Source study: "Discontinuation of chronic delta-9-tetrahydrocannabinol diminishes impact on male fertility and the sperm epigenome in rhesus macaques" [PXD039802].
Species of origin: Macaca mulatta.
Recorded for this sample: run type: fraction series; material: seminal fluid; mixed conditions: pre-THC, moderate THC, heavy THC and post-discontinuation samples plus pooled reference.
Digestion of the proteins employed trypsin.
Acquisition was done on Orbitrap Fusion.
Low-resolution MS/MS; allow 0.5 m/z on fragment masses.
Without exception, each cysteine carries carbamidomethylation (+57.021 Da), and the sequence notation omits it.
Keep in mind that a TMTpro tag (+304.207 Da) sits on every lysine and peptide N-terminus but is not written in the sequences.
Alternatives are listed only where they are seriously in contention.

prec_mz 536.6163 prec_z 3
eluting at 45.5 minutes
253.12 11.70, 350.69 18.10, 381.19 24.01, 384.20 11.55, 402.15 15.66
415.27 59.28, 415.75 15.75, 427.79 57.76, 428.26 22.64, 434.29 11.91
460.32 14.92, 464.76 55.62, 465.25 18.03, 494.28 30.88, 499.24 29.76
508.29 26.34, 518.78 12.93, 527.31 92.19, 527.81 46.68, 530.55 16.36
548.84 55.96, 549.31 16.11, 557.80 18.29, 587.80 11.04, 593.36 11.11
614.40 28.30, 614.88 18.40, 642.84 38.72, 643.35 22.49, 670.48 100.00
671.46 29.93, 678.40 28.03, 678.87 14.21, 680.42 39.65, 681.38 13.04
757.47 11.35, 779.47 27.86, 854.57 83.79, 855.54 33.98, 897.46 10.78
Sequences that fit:
#1 EEHEVSVLGAPH (0.99)
PTMs: only the fixed ones
Formula: C64[13C]7H111N17[15N]2O23
Intensity explained: 45%
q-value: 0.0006
Precursor neutral mass: 1606.827 Da
Fragment ions:
253.12 11.70 "y2", 350.69 18.10 "b3(2+)", 381.19 24.01 "y4", 384.20 11.55 "none", 402.15 15.66 "none"
415.27 59.28 "b4(2+)", 415.75 15.75 "none", 427.79 57.76 "none", 428.26 22.64 "none", 434.29 11.91 "b1"
460.32 14.92 "none", 464.76 55.62 "b5(2+)", 465.25 18.03 "none", 494.28 30.88 "y5", 499.24 29.76 "b6-H2O(2+)"
508.29 26.34 "b6(2+)", 518.78 12.93 "none", 527.31 92.19 "none", 527.81 46.68 "none", 530.55 16.36 "none"
548.84 55.96 "b7-H2O(2+)", 549.31 16.11 "none", 557.80 18.29 "b7(2+)", 587.80 11.04 "y11(2+)", 593.36 11.11 "y6"
614.40 28.30 "b8(2+)", 614.88 18.40 "none", 642.84 38.72 "b9(2+)", 643.35 22.49 "none", 670.48 100.00 "none"
671.46 29.93 "none", 678.40 28.03 "b10(2+)", 678.87 14.21 "none", 680.42 39.65 "y7", 681.38 13.04 "y7 isotope"
757.47 11.35 "none", 779.47 27.86 "y8", 854.57 83.79 "none", 855.54 33.98 "none", 897.46 10.78 "none"